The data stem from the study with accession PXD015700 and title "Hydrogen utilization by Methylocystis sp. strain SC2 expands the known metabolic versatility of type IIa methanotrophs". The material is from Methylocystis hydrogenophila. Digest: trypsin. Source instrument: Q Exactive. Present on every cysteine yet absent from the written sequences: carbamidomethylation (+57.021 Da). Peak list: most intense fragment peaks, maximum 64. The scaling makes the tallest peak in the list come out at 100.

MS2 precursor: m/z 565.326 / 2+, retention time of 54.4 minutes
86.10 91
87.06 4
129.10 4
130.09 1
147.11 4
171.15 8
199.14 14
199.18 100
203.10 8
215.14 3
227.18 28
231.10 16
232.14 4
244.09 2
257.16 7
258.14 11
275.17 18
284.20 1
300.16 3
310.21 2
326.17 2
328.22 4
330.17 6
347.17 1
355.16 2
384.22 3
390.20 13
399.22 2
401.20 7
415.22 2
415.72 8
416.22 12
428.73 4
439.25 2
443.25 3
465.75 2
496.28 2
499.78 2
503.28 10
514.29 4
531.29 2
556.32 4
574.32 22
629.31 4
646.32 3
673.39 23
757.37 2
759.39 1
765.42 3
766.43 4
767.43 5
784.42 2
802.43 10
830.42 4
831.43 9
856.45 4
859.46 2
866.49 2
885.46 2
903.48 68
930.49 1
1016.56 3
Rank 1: LITEVALDQK (prob. 99%)
Modifications: none
Molecular formula: C50H88N12O17
Explained intensity: 80%
Bond coverage: 9 of 9
Source protein: Parvulin-like PPIase (LMG27198_21340, A0A9W6LS57)
Residues: 96-105
Residues whose order the peaks leave open: none
Assignments:
  86.10 imm. L/I
  129.10 y(1)-H2O
  130.09 y(1)-NH3
  147.11 y(1)
  199.18 a(2)
  203.10 int(TE-CO)
  215.14 int(IT)
  227.18 b(2)
  231.10 int(TE)
  244.09 int(DQ)
  257.16 y(2)-H2O
  258.14 y(2)-NH3
  275.17 y(2)
  284.20 int(VAL)
  300.16 int(EVA)
  310.21 b(3)-H2O
  328.22 b(3)
  330.17 int(TEV)
  390.20 y(3)
  399.22 int(VALD)
  401.20 int(TEVA)
  439.25 b(4)-H2O
  499.78 y(9)-H2O^2
  503.28 y(4)
  556.32 p-H2O^2
  574.32 y(5)
  673.39 y(6)
  784.42 y(7)-H2O
  802.43 y(7)
  885.46 y(8)-H2O
  903.48 y(8)
  1016.56 y(9)